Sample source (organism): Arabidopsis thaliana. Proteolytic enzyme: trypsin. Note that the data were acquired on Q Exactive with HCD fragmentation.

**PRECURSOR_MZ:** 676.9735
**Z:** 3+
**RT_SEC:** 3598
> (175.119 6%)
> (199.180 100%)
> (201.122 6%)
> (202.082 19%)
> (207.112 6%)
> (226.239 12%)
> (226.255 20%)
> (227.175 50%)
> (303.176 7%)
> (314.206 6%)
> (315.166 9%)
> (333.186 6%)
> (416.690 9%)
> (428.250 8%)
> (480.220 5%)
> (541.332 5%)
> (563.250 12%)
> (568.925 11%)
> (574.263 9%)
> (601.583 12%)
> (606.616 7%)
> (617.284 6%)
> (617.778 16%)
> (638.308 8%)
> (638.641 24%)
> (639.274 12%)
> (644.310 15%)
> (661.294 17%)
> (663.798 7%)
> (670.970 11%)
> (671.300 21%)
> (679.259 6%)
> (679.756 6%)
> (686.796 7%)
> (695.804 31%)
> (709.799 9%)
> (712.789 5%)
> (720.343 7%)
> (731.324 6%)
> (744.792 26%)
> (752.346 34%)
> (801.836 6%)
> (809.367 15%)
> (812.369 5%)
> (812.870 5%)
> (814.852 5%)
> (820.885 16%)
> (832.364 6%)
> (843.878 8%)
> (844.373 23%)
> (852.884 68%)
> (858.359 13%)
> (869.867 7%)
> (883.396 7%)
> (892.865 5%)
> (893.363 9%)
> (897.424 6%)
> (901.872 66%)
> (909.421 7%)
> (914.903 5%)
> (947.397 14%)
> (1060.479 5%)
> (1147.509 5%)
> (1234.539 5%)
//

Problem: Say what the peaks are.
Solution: 175.12 y1 +R, 333.19 y3 +AS, 480.22 y4 +M(ox), 617.28 y5 +H, 731.32 y6 +N, 832.36 y7 +T, 416.69 y7++, 947.40 y8 +D, 1060.48 y9 +L, 1147.51 y10 +S, 574.26 y10++, 1234.54 y11 +S, 617.78 y11++, 661.29 y12++ +S, 744.79 y13++ +S(ph), 858.36 y15++ +NL, 901.87 y16++ +S, 601.58 y16+++, 639.27 y17+++ +L, 227.18 b2 +LL, 314.21 b3 +S, 428.25 b4 +N, 541.33 b5 +L, 883.40 y8-CH4SO, 695.80 y13-H3PO4++, 712.79 y13-CH4SO++, 752.35 y14-H3PO4++, 809.37 y15-H3PO4++, 852.88 y16-H3PO4++, 869.87 y16-CH4SO++, 892.87 y16-H2O++, 893.36 y16-NH3++, 909.42 y17-H3PO4++, 199.18 a2, 644.31 precursor-H3PO4+++, 670.97 precursor-H2O+++, 671.30 precursor-NH3+++, 201.12 internal-LS, 202.08 internal-SN, 315.17 internal-LSN

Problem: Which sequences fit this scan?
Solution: LLSNLS(ph)SSSLDTNHM(ox)ASR (95%)